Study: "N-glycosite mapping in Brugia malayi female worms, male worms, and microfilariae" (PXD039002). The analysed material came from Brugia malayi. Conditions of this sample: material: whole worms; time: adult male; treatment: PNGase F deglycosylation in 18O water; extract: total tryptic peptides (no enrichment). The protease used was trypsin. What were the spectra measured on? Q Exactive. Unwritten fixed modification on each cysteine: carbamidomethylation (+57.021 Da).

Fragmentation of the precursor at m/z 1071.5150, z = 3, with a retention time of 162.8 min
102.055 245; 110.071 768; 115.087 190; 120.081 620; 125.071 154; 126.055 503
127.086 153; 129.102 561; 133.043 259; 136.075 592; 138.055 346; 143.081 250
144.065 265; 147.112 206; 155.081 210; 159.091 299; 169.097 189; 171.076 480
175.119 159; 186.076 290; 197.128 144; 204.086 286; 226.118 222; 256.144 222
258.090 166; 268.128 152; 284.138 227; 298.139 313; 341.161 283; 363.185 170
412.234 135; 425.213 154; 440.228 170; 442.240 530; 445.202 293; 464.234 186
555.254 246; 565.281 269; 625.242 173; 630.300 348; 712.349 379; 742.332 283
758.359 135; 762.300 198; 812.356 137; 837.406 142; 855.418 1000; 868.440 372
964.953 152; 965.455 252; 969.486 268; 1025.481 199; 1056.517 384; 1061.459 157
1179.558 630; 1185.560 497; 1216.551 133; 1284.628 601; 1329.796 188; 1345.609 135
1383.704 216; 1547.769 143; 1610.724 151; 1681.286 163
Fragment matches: 855.418 b8, 1179.558 y22++, 120.081 immonium F, 1284.628 y12, 136.075 immonium Y, 129.102 y1-H2O, 1185.560 y11, 1056.517 y10, 712.349 y6, 868.440 y8, 298.139 int(PAE), 159.091 immonium W, 445.202 b4, 341.161 int(PWG), 742.332 b7, 565.281 y5, 969.486 y9, 965.455 b18++ 13C, 555.254 int(PWGVD), 102.055 immonium E, 284.138 int(PW), 256.144 int(PW-CO), 1383.704 y13, 147.112 y1, 169.097 int(PA), 464.234 y4, 440.228 int(PWGV), 363.185 y3, 964.953 b18++, 837.406 b8-H2O
Best match: NSKDPAEIPWGVDGAEYVVESTGVFTTTDK
Conf.: high, 90%
Modifications: none
Formula: C142H214N34O51
Calculated monoisotopic mass: 3211.5197 Da
Matched intensity: 56%
Backbone bonds with an ion: 14 of 29
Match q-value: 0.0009
Termini: one end was not made by the enzyme